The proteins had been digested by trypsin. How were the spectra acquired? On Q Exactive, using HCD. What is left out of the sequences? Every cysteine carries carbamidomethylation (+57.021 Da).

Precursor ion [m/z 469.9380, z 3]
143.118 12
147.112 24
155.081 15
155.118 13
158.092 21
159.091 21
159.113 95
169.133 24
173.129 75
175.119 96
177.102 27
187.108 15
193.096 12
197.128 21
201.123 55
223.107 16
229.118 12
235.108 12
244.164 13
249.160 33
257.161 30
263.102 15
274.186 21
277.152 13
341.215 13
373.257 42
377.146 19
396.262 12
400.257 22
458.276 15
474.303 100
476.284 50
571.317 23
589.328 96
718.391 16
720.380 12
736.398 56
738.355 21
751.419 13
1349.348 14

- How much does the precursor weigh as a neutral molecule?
  It is 1406.792 Da, since (m/z − 1.00728) × 3 gives that value.

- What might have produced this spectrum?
  YLKAPVFDTVVR (firm)

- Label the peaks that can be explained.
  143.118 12 unassigned
147.112 24 unassigned
155.081 15 unassigned
155.118 13 unassigned
158.092 21 y1-NH3
159.091 21 unassigned
159.113 95 unassigned
169.133 24 internal PV-CO
173.129 75 internal TV-CO
175.119 96 y1
177.102 27 unassigned
187.108 15 unassigned
193.096 12 unassigned
197.128 21 internal PV
201.123 55 internal TV
223.107 16 unassigned
229.118 12 unassigned
235.108 12 internal FD-CO
244.164 13 unassigned
249.160 33 a2
257.161 30 y2-NH3
263.102 15 internal FD
274.186 21 y2
277.152 13 b2
341.215 13 unassigned
373.257 42 y3
377.146 19 unassigned
396.262 12 internal KAPV
400.257 22 unassigned
458.276 15 b4-H2O
474.303 100 y4
476.284 50 b4
571.317 23 y5-H2O
589.328 96 y5
718.391 16 y6-H2O
720.380 12 unassigned
736.398 56 y6
738.355 21 unassigned
751.419 13 unassigned
1349.348 14 unassigned

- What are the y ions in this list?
  y1, y2, y3, y4, y5 and y6.